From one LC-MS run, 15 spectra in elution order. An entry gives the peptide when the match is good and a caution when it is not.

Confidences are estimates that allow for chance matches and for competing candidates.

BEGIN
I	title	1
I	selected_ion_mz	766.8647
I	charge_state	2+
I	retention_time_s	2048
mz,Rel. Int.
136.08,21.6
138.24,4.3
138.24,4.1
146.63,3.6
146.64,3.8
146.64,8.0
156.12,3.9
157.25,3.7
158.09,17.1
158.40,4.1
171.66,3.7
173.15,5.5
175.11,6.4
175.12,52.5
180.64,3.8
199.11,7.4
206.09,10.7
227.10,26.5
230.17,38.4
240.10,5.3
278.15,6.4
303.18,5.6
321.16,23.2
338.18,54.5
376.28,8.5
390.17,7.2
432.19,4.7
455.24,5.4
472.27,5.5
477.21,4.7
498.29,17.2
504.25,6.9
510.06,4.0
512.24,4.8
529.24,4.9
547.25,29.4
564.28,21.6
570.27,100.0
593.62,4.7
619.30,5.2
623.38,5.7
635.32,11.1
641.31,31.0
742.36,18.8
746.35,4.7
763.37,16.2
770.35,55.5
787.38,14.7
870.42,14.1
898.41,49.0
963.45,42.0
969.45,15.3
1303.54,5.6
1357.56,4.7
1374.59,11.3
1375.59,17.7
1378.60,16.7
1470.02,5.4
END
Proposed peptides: {"(+229.16)-D(-18.01)QDAEQAPEYR": "fairly high, 85%", "something unlisted": "very low, 15%"}
Explained peaks:
136.08	Y immonium
158.09	y1-17
175.12	y1
199.11	internal PE-28
227.10	internal PE
230.17	tag ion
321.16	y2-17
338.18	y2
390.17	internal PEY
455.24	b2
547.25	y4-17
564.28	y4
570.27	b3
635.32	y5
641.31	b4
742.36	a5
746.35	y6-17
763.37	y6
770.35	b5
870.42	a6
898.41	b6
963.45	y8
969.45	b7

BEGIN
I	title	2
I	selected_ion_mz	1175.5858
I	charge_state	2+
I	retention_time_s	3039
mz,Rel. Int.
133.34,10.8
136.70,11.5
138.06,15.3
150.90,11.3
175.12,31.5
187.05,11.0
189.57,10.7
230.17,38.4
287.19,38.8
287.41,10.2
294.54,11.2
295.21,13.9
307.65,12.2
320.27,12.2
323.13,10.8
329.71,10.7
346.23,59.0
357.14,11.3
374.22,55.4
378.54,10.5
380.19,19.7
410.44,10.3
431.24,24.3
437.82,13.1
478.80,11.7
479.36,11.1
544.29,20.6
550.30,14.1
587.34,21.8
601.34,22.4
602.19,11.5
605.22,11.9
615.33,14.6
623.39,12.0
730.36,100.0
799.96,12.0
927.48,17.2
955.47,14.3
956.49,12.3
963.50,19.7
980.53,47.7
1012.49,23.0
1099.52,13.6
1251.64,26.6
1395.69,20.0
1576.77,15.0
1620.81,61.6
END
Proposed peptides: {"(+229.16)-GSP(+15.99)GADGPAGSP(+15.99)GTPGPQGIAGQR": "medium, 70%", "something unlisted": "very low, 30%"}
Explained peaks:
175.12	y1
230.17	tag ion
287.19	b1
346.23	a2
357.14	internal P(+15.99)GAD
374.22	b2
380.19	internal PGPQ
431.24	y4
544.29	b4
550.30	internal PGPQGI
587.34	a5
601.34	y6
615.33	b5
730.36	b6
927.48	a9
955.47	b9
963.50	y10-17
980.53	y10
1012.49	b10
1099.52	b11
1251.64	y13
1395.69	y15
1620.81	y18

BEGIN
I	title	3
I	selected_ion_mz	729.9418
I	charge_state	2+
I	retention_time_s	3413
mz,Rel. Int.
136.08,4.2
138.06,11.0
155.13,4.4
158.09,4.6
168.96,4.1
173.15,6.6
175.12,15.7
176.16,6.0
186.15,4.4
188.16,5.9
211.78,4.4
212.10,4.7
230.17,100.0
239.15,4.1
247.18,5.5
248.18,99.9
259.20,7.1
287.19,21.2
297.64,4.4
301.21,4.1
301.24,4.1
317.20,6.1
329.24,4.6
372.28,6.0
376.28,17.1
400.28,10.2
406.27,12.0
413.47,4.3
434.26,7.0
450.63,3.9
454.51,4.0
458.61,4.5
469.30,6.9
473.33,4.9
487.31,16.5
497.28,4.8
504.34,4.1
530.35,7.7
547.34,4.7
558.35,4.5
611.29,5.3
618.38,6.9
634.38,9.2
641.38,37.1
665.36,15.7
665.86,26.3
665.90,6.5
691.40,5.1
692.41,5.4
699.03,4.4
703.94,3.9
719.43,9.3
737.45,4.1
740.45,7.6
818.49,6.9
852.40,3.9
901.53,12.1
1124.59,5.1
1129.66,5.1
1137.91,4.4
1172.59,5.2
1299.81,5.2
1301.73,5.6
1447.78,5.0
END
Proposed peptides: {"(+229.16)-GLSAT(-18.01)VTGGQK(+229.16)": "fairly high, 90%"}
Explained peaks:
230.17	tag ion
259.20	a1
287.19	b1
372.28	a2
376.28	y1
400.28	b2
469.30	b3-18
487.31	b3
504.34	y2
530.35	a4
558.35	b4
618.38	y4
641.38	b5
719.43	y5
740.45	b6
818.49	y6
901.53	y7

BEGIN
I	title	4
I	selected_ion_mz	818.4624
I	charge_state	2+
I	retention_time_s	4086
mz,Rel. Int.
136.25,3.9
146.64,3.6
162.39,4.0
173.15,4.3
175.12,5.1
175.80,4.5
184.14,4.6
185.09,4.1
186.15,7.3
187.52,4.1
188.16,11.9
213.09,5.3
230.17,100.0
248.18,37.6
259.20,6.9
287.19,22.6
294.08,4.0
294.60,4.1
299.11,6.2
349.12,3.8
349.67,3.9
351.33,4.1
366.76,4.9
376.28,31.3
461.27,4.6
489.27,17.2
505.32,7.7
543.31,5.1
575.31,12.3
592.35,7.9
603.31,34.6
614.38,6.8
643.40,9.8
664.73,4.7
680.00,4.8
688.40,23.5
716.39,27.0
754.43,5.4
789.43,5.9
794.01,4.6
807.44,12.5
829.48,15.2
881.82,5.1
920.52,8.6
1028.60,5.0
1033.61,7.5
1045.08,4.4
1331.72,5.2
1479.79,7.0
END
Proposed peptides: {"(+229.16)-GW(+15.99)NILTNSEK(+229.16)": "fairly high, 90%"}
Explained peaks:
230.17	tag ion
259.20	a1
287.19	b1
376.28	y1
461.27	a2
489.27	b2
505.32	y2
575.31	a3
592.35	y3
603.31	b3
688.40	a4
716.39	b4
789.43	y5-18
807.44	y5
829.48	b5
920.52	y6
1033.61	y7
1331.72	y9-18

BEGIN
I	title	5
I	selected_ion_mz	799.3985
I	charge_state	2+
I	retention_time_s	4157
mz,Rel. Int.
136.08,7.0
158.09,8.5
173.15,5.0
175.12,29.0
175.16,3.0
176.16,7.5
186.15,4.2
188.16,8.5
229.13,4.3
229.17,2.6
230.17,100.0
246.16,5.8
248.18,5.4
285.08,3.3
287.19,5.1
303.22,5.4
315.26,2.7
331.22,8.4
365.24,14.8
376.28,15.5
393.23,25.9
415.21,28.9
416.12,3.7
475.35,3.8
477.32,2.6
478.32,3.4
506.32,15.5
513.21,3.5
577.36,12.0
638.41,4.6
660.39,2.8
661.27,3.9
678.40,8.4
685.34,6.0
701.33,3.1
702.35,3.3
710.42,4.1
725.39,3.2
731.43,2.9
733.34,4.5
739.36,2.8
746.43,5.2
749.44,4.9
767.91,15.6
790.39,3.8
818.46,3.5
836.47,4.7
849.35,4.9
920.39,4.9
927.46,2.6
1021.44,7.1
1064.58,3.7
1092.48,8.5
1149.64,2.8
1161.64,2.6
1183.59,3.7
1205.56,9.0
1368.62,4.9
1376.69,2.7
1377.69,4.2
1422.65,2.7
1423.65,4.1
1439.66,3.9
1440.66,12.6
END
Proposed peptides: none found

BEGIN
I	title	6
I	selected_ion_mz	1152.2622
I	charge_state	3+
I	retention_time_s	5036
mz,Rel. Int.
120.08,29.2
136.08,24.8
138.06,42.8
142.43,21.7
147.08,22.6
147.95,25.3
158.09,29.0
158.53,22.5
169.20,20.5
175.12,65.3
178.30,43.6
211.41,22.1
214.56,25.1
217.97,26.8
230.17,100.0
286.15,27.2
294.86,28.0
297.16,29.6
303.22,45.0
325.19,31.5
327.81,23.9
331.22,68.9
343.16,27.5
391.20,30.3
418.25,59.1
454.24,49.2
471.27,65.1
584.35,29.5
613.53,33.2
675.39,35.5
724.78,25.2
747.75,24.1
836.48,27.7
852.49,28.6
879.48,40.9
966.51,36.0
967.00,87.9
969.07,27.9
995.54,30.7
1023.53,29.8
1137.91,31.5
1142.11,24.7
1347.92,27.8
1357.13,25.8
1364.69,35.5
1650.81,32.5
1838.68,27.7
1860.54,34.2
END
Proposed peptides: {"(+229.16)-TSLGSGFGSPSVTDSRPLNPSAYSSSTLPAQR picked at isotope +1": "fairly high, 90%"}
Explained peaks:
120.08	F immonium
136.08	Y immonium
158.09	y1-17
175.12	y1
230.17	tag ion
286.15	y2-17
297.16	internal PAQ
303.22	a1
325.19	internal PLN
331.22	b1
418.25	b2
454.24	y4-17
471.27	y4
584.35	y5
675.39	b5
879.48	b7
966.51	y18^2+
967.00	y18^2+ iso1
995.54	a9
1023.53	b9
1364.69	y13

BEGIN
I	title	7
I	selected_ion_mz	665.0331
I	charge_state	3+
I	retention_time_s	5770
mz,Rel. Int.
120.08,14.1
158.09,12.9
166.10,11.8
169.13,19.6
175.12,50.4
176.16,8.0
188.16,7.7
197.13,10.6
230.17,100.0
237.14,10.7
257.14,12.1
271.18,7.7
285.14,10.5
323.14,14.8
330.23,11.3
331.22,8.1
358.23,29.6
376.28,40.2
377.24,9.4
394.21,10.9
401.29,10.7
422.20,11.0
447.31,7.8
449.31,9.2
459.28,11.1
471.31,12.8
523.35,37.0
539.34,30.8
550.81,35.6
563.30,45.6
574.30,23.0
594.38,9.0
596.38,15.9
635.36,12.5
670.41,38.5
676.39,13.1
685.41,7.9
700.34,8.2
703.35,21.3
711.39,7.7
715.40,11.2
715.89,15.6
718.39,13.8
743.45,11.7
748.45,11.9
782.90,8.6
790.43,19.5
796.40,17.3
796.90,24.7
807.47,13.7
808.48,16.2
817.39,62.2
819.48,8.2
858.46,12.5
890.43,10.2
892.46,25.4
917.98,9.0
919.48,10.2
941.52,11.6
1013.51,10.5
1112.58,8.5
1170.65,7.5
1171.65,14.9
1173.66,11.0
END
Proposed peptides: {"(+229.16)-FADLTDAASRNAELLR picked at isotope +1": "fairly high, 90%"}
Explained peaks:
120.08	F immonium
158.09	y1-17
175.12	y1
230.17	tag ion
271.18	y2-17
377.24	b1
401.29	y3
550.81	y10^2+
563.30	b3
676.39	b4
715.40	y6
796.40	b13^2+
796.90	b13^2+ iso1
892.46	b6
941.52	y8-17

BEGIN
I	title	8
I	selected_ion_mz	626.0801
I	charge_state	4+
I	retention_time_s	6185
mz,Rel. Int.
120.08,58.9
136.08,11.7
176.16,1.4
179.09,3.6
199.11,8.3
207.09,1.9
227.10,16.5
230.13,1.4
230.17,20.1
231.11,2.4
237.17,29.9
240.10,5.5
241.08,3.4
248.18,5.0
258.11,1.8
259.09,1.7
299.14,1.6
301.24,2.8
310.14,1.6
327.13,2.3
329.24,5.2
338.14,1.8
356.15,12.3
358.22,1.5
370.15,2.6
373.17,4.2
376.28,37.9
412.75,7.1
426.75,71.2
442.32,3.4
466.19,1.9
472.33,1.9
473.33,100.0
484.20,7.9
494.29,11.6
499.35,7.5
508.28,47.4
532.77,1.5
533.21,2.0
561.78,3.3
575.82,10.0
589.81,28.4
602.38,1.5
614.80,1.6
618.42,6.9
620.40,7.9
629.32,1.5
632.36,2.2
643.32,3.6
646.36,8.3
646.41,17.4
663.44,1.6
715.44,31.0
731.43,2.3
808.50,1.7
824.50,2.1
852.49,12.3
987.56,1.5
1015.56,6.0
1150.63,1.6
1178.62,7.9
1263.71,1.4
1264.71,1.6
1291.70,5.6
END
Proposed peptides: {"(+229.16)-VLGFC(+57.02)H(+15.99)YYLPEEQFPK(+229.16)": "medium, 70%", "(+229.16)-VLGFC(+57.02)HYYLP(+15.99)EEQFPK(+229.16)": "very low, 5%", "something unlisted": "very low, 25%"}
Too few site-determining ions to place the modification firmly.
Explained peaks, assuming the first:
120.08	F immonium
136.08	Y immonium
199.11	internal PE-28
227.10	internal PE
230.17	tag ion
237.17	y2^2+
240.10	internal EQ-18
241.08	internal EE-18
258.11	internal EQ
259.09	internal EE
299.14	internal YY-28
301.24	a1
327.13	internal YY
329.24	b1
338.14	internal PEE-18
356.15	internal PEE
376.28	y1
442.32	b2
473.33	y2
484.20	internal PEEQ
499.35	b3
561.78	b7^2+
602.38	y3-18
618.42	a4
620.40	y3
643.32	b8^2+
646.41	b4
731.43	y4-17

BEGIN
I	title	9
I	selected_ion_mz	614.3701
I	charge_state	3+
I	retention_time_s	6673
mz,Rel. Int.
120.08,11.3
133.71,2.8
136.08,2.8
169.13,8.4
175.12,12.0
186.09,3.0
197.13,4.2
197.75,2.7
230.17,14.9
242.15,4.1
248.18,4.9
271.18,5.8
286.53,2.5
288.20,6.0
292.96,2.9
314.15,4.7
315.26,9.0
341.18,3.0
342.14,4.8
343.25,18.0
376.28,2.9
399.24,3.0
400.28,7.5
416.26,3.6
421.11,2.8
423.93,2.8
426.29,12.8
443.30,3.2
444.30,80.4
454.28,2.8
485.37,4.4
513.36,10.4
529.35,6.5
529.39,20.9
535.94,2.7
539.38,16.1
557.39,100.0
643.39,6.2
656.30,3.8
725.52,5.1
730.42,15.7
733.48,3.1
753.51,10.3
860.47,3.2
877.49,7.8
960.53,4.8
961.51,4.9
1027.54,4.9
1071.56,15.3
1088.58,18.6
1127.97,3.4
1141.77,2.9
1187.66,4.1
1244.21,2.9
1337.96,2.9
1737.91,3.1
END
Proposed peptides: {"(+229.16)-ITIPVQT(-18.01)FSNLQIR": "fairly high, 90%"}
Explained peaks:
120.08	F immonium
169.13	internal PV-28
175.12	y1
197.13	internal PV
230.17	tag ion
242.15	internal LQ
271.18	y2-17
288.20	y2
315.26	a1
343.25	b1
399.24	y3-17
416.26	y3
426.29	b2-18
444.30	b2
529.35	y4
529.39	a3
539.38	b3-18
557.39	b3
643.39	y5
725.52	a5
730.42	y6
753.51	b5
860.47	y7-17
877.49	y7
960.53	y8
1071.56	y9-17
1088.58	y9
1187.66	y10

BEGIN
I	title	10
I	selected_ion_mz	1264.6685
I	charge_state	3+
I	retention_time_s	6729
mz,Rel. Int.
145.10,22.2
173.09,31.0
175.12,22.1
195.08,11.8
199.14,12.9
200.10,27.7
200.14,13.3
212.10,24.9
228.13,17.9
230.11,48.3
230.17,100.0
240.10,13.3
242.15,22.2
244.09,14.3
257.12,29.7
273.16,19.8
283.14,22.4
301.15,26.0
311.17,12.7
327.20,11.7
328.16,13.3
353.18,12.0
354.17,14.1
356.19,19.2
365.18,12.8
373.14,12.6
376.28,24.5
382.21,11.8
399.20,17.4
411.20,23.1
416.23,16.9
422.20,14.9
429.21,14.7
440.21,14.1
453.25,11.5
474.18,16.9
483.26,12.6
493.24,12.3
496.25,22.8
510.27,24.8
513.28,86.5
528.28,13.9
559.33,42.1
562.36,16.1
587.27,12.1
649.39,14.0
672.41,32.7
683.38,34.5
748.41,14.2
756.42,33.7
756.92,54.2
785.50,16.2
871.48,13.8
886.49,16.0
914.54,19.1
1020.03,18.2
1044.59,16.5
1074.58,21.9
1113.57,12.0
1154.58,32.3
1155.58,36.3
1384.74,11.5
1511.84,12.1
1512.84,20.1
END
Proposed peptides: {"TAGAQVVLTDQELQLWPSDLDK(+229.16)PSASEGLPPGSR": "fairly high, 90%"}
Explained peaks:
145.10	a2
173.09	b2
175.12	y1
199.14	internal VV
200.10	y4-17^2+
200.14	internal QV-28
212.10	b3-18
228.13	internal QV
230.11	b3
230.17	tag ion
242.15	internal LQ
244.09	internal DQ
257.12	internal GAQ
273.16	a4
283.14	b4-18
301.15	b4
327.20	internal QVV
328.16	internal AGAQ
356.19	internal GAQV
373.14	internal DQE
399.20	y4-17
411.20	b5-18
416.23	y4
429.21	b5
474.18	internal TDQE
496.25	y5-17
510.27	b6-18
513.28	y5
528.28	b6
683.38	y7
756.42	y13^2+
756.92	y13^2+ iso1
1020.03	y18^2+
1154.58	y12
1155.58	y12 iso1
1511.84	y13
1512.84	y13 iso1

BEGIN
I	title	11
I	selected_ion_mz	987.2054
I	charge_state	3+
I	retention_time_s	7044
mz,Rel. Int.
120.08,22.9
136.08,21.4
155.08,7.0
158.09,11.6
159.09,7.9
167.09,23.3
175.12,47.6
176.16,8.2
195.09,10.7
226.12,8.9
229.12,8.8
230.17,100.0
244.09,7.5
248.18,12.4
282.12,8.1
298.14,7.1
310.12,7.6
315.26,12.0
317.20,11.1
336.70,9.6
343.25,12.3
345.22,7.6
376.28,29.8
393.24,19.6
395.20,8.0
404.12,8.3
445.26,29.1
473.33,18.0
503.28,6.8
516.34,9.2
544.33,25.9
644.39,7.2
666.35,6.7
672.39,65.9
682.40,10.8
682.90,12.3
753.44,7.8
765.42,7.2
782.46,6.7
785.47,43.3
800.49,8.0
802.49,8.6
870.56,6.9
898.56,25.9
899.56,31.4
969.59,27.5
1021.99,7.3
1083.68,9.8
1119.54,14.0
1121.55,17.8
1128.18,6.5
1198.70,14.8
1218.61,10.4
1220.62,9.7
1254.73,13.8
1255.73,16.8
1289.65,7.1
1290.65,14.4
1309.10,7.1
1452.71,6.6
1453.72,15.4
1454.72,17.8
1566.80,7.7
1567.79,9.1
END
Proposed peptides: {"(+229.16)-SQVQLLALDGHLYAVGGEC(+57.02)LLSVER picked at isotope +3": "high, 99%"}
Explained peaks:
136.08	Y immonium
158.09	y1-17
175.12	y1
230.17	tag ion
244.09	internal GGE
310.12	internal DGH
317.20	b1
404.12	internal GGEC(+57.02)
445.26	b2
516.34	a3
544.33	b3
644.39	a4
672.39	b4
785.47	b5
870.56	a6
898.56	b6
899.56	b6 iso1
969.59	b7
1119.54	y10
1218.61	y11
1254.73	b10
1255.73	b10 iso1
1289.65	y12
1290.65	y12 iso1
1452.71	y13
1453.72	y13 iso1
1454.72	y13 iso2

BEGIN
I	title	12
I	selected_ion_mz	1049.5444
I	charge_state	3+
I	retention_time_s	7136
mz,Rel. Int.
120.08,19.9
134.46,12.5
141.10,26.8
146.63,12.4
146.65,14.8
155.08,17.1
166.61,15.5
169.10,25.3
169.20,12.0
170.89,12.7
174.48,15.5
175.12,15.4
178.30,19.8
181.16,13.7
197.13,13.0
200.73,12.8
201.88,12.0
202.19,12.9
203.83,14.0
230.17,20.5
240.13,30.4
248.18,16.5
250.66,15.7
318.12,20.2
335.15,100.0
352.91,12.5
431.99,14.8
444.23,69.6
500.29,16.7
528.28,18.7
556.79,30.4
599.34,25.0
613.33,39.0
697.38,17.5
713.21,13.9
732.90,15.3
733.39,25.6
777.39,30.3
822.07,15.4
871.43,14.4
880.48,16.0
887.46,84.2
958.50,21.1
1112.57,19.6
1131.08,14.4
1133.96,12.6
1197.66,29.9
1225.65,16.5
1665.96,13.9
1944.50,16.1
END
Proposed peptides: {"(+229.16)-RMPGTDAPGIPAALAFGSQVSDTLLDC(+57.02)R picked at isotope +1": "fairly high, 90%"}
Explained peaks:
120.08	F immonium
141.10	internal AP-28
155.08	internal PG
169.10	internal AP
175.12	y1
230.17	tag ion
240.13	internal PAA
318.12	y2-17
335.15	y2
444.23	b6^2+
500.29	b2-17
528.28	b8^2+
556.79	b9^2+
613.33	b10^2+
697.38	b12^2+
732.90	b13^2+
733.39	b13^2+ iso1
777.39	y6
887.46	b6
958.50	b7
1112.57	b9
1197.66	a10
1225.65	b10

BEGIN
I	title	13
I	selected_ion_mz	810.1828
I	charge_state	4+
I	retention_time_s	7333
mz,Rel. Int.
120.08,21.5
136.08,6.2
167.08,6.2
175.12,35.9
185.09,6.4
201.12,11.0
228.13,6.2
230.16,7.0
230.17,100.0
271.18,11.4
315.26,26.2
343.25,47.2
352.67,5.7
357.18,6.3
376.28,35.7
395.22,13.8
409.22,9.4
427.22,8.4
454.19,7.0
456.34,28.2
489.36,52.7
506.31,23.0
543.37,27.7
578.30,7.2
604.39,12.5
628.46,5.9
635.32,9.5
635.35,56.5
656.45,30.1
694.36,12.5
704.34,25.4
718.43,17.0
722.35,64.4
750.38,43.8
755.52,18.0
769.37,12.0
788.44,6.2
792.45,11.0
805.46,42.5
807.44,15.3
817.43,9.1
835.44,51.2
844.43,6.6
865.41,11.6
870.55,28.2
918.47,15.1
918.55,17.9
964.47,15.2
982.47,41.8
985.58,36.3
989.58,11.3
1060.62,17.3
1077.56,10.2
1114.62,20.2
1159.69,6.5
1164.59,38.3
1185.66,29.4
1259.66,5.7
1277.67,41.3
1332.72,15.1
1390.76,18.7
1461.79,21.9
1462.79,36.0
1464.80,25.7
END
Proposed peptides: {"(+229.16)-SSSSGSLM(+15.99)PSLENLDLSQVAAISNDLK(+229.16)": "high, 99%"}
Explained peaks:
230.17	tag ion
357.18	internal LEN
376.28	y1
427.22	internal PSLE
489.36	y2
578.30	b4
604.39	y3
635.32	b5
694.36	a6
704.34	b6-18
718.43	y4
722.35	b6
788.44	y5-17
805.46	y5
807.44	a7
817.43	b7-18
835.44	b7
918.47	b8-64
918.55	y6
982.47	b8
989.58	y7
1060.62	y8
1159.69	y9

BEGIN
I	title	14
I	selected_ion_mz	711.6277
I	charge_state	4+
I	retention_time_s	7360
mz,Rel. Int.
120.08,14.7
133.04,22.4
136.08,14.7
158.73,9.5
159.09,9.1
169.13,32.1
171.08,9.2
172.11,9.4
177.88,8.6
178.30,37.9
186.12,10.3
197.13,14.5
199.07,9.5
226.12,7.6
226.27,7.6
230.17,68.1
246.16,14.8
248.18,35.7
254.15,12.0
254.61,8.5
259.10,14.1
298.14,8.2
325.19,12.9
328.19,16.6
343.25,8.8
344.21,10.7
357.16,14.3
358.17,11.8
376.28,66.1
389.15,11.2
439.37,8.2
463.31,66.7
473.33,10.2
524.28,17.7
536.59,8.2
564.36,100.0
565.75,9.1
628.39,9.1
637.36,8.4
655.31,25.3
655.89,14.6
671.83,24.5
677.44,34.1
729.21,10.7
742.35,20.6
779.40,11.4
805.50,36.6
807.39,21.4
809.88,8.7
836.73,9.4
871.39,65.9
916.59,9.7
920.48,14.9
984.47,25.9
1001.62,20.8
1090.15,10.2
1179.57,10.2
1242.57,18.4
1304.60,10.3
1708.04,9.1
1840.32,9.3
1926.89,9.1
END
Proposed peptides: {"(+229.16)-M(+15.99)FMSELSGNVIDIC(+57.02)PVGALTSK(+229.16)": "fairly high, 95%"}
Explained peaks:
120.08	F immonium
133.04	C(cam) immonium
169.13	internal PV-28
197.13	internal PV
230.17	tag ion
254.15	internal PVG
259.10	internal SGN
325.19	internal PVGA
328.19	internal VID
357.16	internal C(+57.02)PV
358.17	internal SGNV
376.28	y1
389.15	internal DIC(+57.02)
463.31	y2
524.28	b2
564.36	y3
655.31	b3
677.44	y4
742.35	b4
805.50	y6
807.39	b5-64
871.39	b5
920.48	b6-64
984.47	b6
1001.62	y8
1242.57	b9

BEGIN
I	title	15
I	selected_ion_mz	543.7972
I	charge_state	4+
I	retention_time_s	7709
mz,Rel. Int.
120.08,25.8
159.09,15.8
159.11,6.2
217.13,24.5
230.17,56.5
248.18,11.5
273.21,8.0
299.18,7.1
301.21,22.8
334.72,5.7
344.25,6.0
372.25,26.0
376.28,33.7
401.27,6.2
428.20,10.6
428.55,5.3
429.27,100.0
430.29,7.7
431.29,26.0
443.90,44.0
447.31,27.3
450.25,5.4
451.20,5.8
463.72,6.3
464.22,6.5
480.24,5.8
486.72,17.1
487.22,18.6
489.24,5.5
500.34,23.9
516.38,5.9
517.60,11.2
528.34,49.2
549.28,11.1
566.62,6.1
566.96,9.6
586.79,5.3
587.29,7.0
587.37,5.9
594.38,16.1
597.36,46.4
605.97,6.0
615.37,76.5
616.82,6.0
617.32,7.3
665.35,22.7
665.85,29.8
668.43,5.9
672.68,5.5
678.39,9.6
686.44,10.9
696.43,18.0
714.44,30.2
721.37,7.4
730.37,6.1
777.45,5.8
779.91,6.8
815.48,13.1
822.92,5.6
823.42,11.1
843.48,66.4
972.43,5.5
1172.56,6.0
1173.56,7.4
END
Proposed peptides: unknown

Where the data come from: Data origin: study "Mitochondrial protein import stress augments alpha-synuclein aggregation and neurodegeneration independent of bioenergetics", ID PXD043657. Derived from Mus musculus. Experimental condition: material: spinal cord, Triton X-100 insoluble fraction; extract: 0.5% Triton X-100 insoluble fraction. Digest: trypsin. Instrument = Orbitrap Fusion Lumos.